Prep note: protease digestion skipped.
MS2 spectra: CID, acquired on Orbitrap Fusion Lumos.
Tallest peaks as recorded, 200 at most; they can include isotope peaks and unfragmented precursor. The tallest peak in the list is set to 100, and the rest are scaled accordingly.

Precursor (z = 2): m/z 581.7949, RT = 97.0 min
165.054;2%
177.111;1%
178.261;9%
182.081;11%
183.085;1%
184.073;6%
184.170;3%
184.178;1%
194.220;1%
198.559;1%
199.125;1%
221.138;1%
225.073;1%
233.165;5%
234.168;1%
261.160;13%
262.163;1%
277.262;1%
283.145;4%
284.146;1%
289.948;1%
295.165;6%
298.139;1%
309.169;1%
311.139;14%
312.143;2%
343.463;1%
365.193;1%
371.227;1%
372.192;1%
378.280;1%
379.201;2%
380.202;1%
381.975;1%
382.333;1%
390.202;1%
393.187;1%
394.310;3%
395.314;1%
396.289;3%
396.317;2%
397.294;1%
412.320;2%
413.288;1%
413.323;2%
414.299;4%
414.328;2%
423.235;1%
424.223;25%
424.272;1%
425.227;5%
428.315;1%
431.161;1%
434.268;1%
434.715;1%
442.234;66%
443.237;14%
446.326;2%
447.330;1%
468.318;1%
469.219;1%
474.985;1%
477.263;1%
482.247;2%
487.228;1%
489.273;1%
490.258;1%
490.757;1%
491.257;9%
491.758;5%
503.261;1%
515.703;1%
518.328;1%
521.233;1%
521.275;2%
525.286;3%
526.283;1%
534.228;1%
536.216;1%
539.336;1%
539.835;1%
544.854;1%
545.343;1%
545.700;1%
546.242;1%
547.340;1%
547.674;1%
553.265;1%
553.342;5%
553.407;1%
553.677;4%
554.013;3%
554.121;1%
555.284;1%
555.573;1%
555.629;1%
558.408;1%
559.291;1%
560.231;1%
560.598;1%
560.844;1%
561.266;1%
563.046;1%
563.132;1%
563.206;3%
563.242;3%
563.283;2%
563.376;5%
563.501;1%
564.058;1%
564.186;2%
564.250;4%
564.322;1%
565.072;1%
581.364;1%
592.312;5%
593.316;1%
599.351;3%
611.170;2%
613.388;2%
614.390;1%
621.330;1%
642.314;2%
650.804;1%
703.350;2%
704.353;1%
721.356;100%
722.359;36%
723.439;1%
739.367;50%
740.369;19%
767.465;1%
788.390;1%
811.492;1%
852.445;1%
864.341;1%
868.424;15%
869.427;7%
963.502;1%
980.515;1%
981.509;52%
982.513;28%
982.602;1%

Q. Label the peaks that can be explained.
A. y1 182.081, y2 295.165, y3 442.234, y5 642.314, y6 739.367, y7 852.445, b2 311.139, b3 424.223, b4 521.275, b5 592.312, b6 721.356, b7 868.424, b8 981.509, y4-H2O 553.265, b4-H2O 503.261, b6-H2O 703.350, b8-H2O 963.502, a2 283.145, a5 564.322, internal-FL-CO 233.165, internal-FL 261.160, internal-PAE 298.139, internal-EFL-H2O 372.192, internal-EFL 390.202, y1 13C 183.085, internal-FL-CO 13C 234.168, internal-FL 13C 262.163, a2 13C 284.146, b2 13C 312.143, b3 13C 425.227, y3 13C 443.237, b5 13C 593.316, b6-H2O 13C 704.353, b6 13C 722.359, y6 13C 740.369, b7 13C 869.427, b8 13C 982.513

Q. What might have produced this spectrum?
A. YFLPAEFLY
Confidence: almost certain, 99%

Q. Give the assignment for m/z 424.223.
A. Ion b3 is the peak at m/z 424.223: the first 3 residues (YFL), charge 1+.